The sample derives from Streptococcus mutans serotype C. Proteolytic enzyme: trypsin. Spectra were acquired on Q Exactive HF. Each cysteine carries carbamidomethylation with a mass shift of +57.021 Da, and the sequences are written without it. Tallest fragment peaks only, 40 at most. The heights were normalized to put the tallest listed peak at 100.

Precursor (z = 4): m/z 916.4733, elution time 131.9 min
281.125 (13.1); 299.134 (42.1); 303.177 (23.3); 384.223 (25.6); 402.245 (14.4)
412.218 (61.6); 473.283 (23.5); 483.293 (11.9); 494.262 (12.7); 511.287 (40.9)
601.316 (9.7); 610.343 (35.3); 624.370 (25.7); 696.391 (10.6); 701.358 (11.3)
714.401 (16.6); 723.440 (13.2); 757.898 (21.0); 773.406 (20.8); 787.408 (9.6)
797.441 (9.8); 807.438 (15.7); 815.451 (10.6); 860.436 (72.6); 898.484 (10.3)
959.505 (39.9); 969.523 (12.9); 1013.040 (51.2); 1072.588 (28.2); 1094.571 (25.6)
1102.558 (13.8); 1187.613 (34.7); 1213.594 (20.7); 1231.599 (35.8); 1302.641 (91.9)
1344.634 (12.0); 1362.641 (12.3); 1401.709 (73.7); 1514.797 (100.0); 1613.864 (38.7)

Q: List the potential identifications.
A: VITETGLTTADEMLYPSNLVLVDDLVSYHAVGAR [confident, 99%]

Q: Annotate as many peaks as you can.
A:
281.125 → PSN-H2O internal
299.134 → PSN internal
303.177 → y3
402.245 → y4
412.218 → PSNL internal
473.283 → y5
511.287 → PSNLV internal
601.316 → b6
610.343 → y6
624.370 → PSNLVL internal
696.391 → b7-H2O
701.358 → y13 2+
714.401 → b7
757.898 → y14 2+
773.406 → y7
797.441 → b8-H2O
807.438 → y15 2+
815.451 → b8
860.436 → y8
898.484 → b9-H2O
959.505 → y9
969.523 → b10-H2O
1013.040 → y19 2+
1072.588 → y10
1094.571 → y20 2+
1102.558 → b11
1187.613 → y11
1213.594 → b12-H2O
1231.599 → b12
1302.641 → y12
1344.634 → b13-H2O
1362.641 → b13
1401.709 → y13
1514.797 → y14
1613.864 → y15

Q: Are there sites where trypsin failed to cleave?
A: Missed sites: 0.